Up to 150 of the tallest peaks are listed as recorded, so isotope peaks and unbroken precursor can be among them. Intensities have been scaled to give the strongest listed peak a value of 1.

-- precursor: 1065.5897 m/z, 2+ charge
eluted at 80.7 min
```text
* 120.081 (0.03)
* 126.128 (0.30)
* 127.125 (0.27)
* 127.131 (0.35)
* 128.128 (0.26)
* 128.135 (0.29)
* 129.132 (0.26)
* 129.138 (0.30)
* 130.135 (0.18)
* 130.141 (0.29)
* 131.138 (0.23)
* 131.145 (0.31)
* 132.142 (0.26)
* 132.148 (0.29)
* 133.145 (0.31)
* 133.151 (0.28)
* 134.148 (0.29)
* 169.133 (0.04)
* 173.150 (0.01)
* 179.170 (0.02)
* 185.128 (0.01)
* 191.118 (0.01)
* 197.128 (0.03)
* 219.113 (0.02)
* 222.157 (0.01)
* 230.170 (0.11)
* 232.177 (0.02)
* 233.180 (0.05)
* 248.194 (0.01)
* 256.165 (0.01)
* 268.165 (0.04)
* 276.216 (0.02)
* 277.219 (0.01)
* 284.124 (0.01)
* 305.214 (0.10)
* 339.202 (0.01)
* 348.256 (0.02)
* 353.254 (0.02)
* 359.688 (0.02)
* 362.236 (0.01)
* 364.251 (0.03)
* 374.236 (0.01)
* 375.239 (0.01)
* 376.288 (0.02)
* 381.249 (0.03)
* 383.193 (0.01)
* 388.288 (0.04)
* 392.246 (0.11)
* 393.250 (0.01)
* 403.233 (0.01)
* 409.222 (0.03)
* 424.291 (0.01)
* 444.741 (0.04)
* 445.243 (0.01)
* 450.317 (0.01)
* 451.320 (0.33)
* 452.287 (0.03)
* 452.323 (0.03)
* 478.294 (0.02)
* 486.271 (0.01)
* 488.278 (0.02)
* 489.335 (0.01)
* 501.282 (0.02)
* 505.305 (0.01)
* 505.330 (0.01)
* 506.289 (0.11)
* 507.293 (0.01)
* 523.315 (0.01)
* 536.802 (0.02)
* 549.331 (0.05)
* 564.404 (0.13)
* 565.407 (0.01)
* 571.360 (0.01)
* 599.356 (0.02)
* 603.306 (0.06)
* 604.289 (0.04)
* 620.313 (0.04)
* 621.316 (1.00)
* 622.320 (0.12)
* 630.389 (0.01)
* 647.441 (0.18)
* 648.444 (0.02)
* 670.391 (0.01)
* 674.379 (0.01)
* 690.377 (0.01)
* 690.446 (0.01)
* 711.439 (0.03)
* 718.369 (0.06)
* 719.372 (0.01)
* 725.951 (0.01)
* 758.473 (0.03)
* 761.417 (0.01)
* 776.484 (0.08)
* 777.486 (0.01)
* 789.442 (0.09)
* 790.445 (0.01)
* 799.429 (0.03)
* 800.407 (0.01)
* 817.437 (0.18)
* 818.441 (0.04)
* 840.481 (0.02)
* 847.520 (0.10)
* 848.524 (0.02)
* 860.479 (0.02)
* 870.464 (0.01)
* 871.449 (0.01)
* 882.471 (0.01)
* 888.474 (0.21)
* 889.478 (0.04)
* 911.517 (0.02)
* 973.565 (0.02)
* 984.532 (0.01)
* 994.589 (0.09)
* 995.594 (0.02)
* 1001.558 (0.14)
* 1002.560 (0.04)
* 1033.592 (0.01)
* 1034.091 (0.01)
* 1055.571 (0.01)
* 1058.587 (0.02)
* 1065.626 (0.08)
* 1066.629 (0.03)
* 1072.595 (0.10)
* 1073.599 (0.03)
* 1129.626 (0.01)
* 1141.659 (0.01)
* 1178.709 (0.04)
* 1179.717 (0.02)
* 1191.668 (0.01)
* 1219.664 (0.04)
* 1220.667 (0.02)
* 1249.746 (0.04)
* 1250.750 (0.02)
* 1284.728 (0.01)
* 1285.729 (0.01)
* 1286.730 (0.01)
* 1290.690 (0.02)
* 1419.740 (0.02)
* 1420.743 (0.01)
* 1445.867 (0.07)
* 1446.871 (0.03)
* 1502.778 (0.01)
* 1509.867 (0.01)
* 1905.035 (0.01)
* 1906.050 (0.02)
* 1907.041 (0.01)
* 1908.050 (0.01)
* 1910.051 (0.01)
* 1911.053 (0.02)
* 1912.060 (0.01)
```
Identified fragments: 621.316 (b3), 127.131 (tag reporter), 451.320 (y1), 133.145 (tag reporter), 131.145 (tag reporter), 126.128 (tag reporter), 129.138 (tag reporter), 130.141 (tag reporter), 132.148 (tag reporter), 134.148 (tag reporter), 128.135 (tag reporter), 133.151 (tag reporter), 127.125 (tag reporter), 132.142 (tag reporter), 128.128 (tag reporter), 129.132 (tag reporter), 131.138 (tag reporter), 888.474 (b6), 130.135 (tag reporter), 647.441 (y3-64), 817.437 (b5), 1001.558 (b7), 564.404 (y2), 622.320 (b3 isotope), 392.246 (b1), 506.289 (b2), 305.214 (whole tag), 1072.595 (b8), 847.520 (y5-64), 994.589 (y6-64), 789.442 (a5), 776.484 (y4-64), 1065.626 (y7-64), 1445.867 (y11-64), 718.369 (b4), 603.306 (b3-18), 889.478 (b6 isotope), 1002.560 (b7 isotope), 268.165 (PVA internal), 1219.664 (b9), 169.133 (PV-28 internal), 1178.709 (y8-64), 1249.746 (y9-64), 818.441 (b5 isotope), 604.289 (b3-17), 1446.871 (y11-64 isotope), 1073.599 (b8 isotope), 197.128 (PV internal), 452.287 (PVALA internal), 711.439 (y3), 1066.629 (y7-64 isotope), 364.251 (a1), 381.249 (PVAL internal), 452.323 (y1 isotope), 799.429 (b5-18), 120.081 (imm F), 478.294 (a2), 1058.587 (y6), 648.444 (y3-64 isotope), 995.594 (y6-64 isotope), 973.565 (a7), 840.481 (y4), 1419.740 (b11), 911.517 (y5), 1290.690 (b10), 848.524 (y5-64 isotope), 488.278 (b2-18), 1220.667 (b9 isotope), 860.479 (a6), 599.356 (PVALAF internal), 1179.717 (y8-64 isotope), 219.113 (AF internal), 1250.750 (y9-64 isotope), 256.165 (ALA internal), 565.407 (y2 isotope), 1191.668 (a9), 800.407 (b5-17), 1502.778 (b12-64), 1033.592 (precursor-64^2+), 790.445 (a5 isotope), 871.449 (b6-17), 1129.626 (y7), 403.233 (ALAF internal), 1509.867 (y11), 1034.091 (precursor-64^2+ isotope), 777.486 (y4-64 isotope), 690.377 (a4), 984.532 (b7-17), 1420.743 (b11 isotope), 870.464 (b6-18), 719.372 (b4 isotope), 1055.571 (b8-17), 393.250 (b1 isotope), 191.118 (AF-28 internal), 507.293 (b2 isotope), 383.193 (DPVA internal), 185.128 (AL internal)
Candidate sequences:
  (tmtpro)-SNDPVALAFAEM(ox)LK(tmtpro)	99%
Elemental formula: C83[13C]14H158N18[15N]4O28S
Calculated mass: 2129.1688 Da
Error: -1.8 ppm
Intensity explained: 91%
Backbone bonds with an ion: 13 of 13
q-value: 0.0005
Source protein: Tropomodulin-2 (Tmod2, P70566)
Position in protein: 238-251
Species: Rattus norvegicus

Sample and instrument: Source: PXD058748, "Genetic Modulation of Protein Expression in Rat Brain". Biological source: Rattus norvegicus. The protease used was trypsin. Instrument and fragmentation method: Orbitrap Fusion, HCD.